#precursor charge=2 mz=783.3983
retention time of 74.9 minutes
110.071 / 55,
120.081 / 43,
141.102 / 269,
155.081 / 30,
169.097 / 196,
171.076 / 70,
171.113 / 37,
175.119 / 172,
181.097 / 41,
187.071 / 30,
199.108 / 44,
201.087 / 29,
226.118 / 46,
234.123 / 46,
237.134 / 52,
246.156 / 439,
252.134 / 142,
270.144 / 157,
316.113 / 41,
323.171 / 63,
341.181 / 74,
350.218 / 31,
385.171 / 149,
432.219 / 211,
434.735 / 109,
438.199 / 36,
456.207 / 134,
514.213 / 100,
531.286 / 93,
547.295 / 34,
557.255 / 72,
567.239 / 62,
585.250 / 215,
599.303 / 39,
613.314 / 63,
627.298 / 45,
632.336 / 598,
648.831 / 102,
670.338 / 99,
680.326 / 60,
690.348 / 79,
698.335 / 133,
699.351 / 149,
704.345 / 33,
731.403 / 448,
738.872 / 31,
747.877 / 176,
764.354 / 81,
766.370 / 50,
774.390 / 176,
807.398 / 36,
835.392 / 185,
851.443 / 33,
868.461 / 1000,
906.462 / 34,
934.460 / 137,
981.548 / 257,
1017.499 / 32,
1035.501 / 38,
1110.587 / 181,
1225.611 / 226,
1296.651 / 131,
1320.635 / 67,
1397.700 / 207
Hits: {"APTADEIHVTVGEAR": 0.99}
Modifications: none
Calculated monoisotopic mass: 1564.7845 Da
Error: -1.6 ppm
Cleavages seen: 13 of 14
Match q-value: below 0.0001
Source protein: Protein kinase C gamma type (PRKCG, P05129)
Annotated peaks: 110.07 [immonium H], 141.10 [a2], 169.10 [b2], 171.11 [internal-PT-CO], 175.12 [y1], 181.10 [internal-PT-H2O], 187.07 [internal-AD], 199.11 [internal-PT], 201.09 [internal-EA], 237.13 [internal-HV], 246.16 [y2], 252.13 [b3-H2O], 270.14 [b3], 316.11 [internal-ADE], 323.17 [b4-H2O], 341.18 [b4], 350.22 [internal-IHV], 385.17 [internal-PTAD], 432.22 [y4], 434.74 [y8++], 438.20 [b5-H2O], 456.21 [b5], 514.21 [internal-PTADE], 531.29 [y5], 557.26 [a6], 567.24 [b6-H2O], 585.25 [b6], 613.31 [y11++], 627.30 [internal-PTADEI], 632.34 [y6], 648.83 [y12++], 670.34 [a7], 680.33 [b7-H2O], 690.35 [y13-H2O++], 698.34 [b7], 699.35 [y13++], 731.40 [y7], 738.87 [y14-H2O++], 747.88 [y14++], 774.39 [precursor-H2O++], 807.40 [a8], 835.39 [b8], 851.44 [y8-NH3], 868.46 [y8], 906.46 [a9], 934.46 [b9], 981.55 [y9], 1017.50 [b10-H2O], 1035.50 [b10], 1110.59 [y10], 1225.61 [y11], 1296.65 [y12], 1320.64 [b13], 1397.70 [y13]

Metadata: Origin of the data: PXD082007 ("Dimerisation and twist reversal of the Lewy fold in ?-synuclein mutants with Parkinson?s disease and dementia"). The sample under study is from Homo sapiens. Experimental condition: material: brain; extract: sarkosyl-insoluble fraction; clinical group: Parkinson's disease; method: label-free LC-MS/MS, Q Exactive Plus. Digestion of the proteins employed trypsin. MS2 fragmentation method: HCD.